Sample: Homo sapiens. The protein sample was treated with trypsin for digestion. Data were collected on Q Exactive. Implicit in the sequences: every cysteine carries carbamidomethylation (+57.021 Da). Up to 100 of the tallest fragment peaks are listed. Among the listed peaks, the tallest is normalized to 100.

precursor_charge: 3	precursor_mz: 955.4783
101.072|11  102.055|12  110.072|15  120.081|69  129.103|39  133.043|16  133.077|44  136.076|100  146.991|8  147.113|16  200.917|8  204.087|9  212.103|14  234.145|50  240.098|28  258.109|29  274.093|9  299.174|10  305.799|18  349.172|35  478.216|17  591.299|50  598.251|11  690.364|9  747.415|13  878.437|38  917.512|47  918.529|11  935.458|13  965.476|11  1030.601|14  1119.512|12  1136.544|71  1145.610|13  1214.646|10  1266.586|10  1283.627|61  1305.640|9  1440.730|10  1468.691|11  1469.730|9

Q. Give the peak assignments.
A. y1 at 147.113, y2 at 234.145, y3 at 349.172, y4 at 478.216, y5 at 591.299, y6 at 690.364, y8 at 878.437, y9 at 965.476, y11 at 1136.544, y12 at 1283.627, b6 at 747.415, b8 at 917.512, b9 at 1030.601, b11 at 1305.640, y1-H2O at 129.103, y11-NH3 at 1119.512, y12-NH3 at 1266.586, internal-LQG at 299.174, immonium Q at 101.072, immonium E at 102.055, immonium F at 120.081, immonium C(cam) at 133.043, immonium Y at 136.076

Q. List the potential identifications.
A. SRVYLQGLIDCYLFGNSSTVLEDSK
Confidence in the match: 0.99

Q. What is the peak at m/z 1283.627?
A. You are looking at y12 at m/z 1283.627, which corresponds to the last 12 residues (FGNSSTVLEDSK), charge 1+.